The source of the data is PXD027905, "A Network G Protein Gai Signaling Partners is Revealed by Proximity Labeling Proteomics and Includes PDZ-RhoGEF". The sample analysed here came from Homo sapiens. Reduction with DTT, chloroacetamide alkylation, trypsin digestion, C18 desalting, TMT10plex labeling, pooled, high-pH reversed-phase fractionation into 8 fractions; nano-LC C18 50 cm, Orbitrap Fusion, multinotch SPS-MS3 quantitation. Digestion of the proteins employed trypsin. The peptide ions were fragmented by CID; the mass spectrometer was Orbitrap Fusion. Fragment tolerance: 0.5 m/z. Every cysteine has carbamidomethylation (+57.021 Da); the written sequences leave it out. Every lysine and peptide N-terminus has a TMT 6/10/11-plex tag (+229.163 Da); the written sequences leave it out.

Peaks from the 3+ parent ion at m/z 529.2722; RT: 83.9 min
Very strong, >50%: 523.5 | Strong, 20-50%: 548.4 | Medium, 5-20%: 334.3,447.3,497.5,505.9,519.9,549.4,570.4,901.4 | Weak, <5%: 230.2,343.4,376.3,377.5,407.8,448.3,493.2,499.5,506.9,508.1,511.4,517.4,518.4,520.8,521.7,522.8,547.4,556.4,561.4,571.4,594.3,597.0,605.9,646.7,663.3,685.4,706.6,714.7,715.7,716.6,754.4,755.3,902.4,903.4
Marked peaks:
y1 +K	376.3
y2 +A	447.3
y3 +T	548.4
y4 +H	685.4
y4²⁺	343.4
b4	754.4
b5 +F	901.4
b6²⁺ +H	519.9
y4-H2O²⁺	334.3
b8-H2O²⁺	597.0
y7²⁺ or b7²⁺	570.4
precursor-H2O³⁺	523.5
y1 M+1	377.5
y2 M+1	448.3
y3 M+1	549.4
b4 M+1	755.3
b5 M+1	902.4
Putative peptide: CGFCFHTAK
Chance of being right: 0.99
Mass error: +0.1 ppm | Intensity explained: 75% | Bonds covered: 5 of 8 | From protein: S-adenosylmethionine-dependent nucleotide dehydratase RSAD2 (RSAD2, Q8WXG1) | Neutral mass: 1584.795 Da